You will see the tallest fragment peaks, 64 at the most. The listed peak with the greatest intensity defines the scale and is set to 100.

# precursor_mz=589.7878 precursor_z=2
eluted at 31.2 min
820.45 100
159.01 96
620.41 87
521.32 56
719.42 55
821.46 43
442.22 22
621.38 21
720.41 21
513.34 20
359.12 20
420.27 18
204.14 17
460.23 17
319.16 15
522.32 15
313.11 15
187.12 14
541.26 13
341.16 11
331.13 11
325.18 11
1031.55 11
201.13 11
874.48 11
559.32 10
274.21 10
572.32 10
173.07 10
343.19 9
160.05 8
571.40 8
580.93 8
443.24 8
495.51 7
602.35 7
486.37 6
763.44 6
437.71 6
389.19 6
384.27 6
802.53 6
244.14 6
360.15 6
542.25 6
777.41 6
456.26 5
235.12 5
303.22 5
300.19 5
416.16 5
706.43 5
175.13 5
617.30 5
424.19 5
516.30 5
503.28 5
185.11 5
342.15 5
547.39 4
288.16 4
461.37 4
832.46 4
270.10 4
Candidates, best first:
1) DGWTVVTTDGK, probability 0.99
Mods: none
Precursor error: -0.4 ppm
Matched intensity: 75%
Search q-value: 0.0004
Precursor neutral mass: 1177.561 Da
Residues the ladder does not order: D1-G2, G10-K11
Interpreted peaks:
* 204.14 = y2
* 319.16 = y3
* 420.27 = y4
* 521.32 = y5
* 620.41 = y6
* 719.42 = y7
* 820.45 = y8
* 173.07 = b2
* 359.12 = b3
* 460.23 = b4
* 559.32 = b5
* 187.12 = y2-NH3
* 503.28 = y5-H2O
* 602.35 = y6-H2O
* 802.53 = y8-H2O
* 341.16 = b3-H2O
* 442.22 = b4-H2O
* 541.26 = b5-H2O
* 331.13 = a3
* 832.46 = a8
* 580.93 = parent-H2O++
* 159.01 = imm. W
* 360.15 = b3 isotope
* 443.24 = b4-H2O isotope
* 461.37 = b4 isotope
* 522.32 = y5 isotope
* 542.25 = b5-H2O isotope
* 621.38 = y6 isotope
* 720.41 = y7 isotope
* 821.46 = y8 isotope

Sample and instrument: Sample conditions: organism: enrichment culture (Acetobacterium wieringae and Comamonas sp.); material: cells; medium: H2/bicarbonate minimal medium; treatment: no isoprene; time: 10 days. The peptides come from proteins digested with trypsin. Fragmentation by HCD; spectra measured on Orbitrap Fusion Lumos. MS2 resolution: low (0.5 m/z tolerance).